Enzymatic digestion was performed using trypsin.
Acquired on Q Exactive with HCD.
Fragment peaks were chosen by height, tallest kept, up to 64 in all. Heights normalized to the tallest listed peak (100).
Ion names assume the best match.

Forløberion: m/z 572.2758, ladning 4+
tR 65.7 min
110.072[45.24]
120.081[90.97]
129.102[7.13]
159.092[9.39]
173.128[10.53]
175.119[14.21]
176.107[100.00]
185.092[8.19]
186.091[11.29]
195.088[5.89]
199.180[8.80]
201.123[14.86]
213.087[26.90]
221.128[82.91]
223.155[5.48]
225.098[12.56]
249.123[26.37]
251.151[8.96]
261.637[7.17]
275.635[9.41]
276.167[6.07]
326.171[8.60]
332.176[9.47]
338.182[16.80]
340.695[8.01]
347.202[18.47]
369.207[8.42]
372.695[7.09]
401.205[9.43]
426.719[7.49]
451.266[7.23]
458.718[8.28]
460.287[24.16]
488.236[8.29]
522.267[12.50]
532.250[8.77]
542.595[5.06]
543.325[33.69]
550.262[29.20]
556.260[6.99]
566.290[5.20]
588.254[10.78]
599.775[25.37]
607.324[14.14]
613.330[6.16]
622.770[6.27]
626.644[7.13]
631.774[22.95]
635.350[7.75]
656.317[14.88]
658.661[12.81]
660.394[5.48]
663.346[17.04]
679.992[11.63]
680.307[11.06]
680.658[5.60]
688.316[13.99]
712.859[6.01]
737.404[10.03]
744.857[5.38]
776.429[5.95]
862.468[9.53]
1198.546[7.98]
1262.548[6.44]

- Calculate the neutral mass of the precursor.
  Computed: 2285.074 Da. Method: (m/z − 1.00728) × 4.

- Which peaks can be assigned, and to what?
  110.07: imm(H)
120.08: imm(F)
173.13: internal LS-CO
175.12: y1
185.09: internal PD-CO
195.09: internal GH
201.12: internal LS
213.09: internal PD
221.13: a2
223.16: internal HL-CO
225.10: internal SH
249.12: b2
251.15: internal HL
276.17: y2
326.17: internal PDL
338.18: internal LSH
340.70: y6-CH4SO 2+
347.20: y3
369.21: y7-CH4SO 2+
372.70: y6 2+
401.21: y7 2+
426.72: y8-CH4SO 2+
451.27: internal LSHL
458.72: y8 2+
460.29: y4
542.60: y15 3+
543.33: y5-CH4SO
550.26: internal PDLSH
556.26: y11-CH4SO 2+
588.25: y11 2+
599.78: y12-CH4SO 2+
607.32: y5
622.77: y12-H2O 2+
631.77: y12 2+
656.32: y13-CH4SO 2+
663.35: internal PDLSHL
679.99: y19 3+
688.32: y13 2+
712.86: y14-CH4SO 2+
737.40: y7-CH4SO
744.86: y14 2+
1198.55: y12-CH4SO
1262.55: y12

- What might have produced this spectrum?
  1. FTPDLSHLLSGSDDGHM(ox)IATR (prob. 99%)

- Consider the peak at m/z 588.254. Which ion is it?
  The peak at m/z 588.254 is the ion y11 2+, which here means the last 11 residues (GSDDGHMIATR), charge 2+.

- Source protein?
  Uncharacterized protein (CG12608, C5I7E2), residues 95 to 115 (not unique: other genes encoding it, 1).

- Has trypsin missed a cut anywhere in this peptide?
  No.

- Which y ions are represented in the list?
  y1, y2, y3, y4, y5, y6, y7, y8, y11, y12, y13, y14, y15 and y19.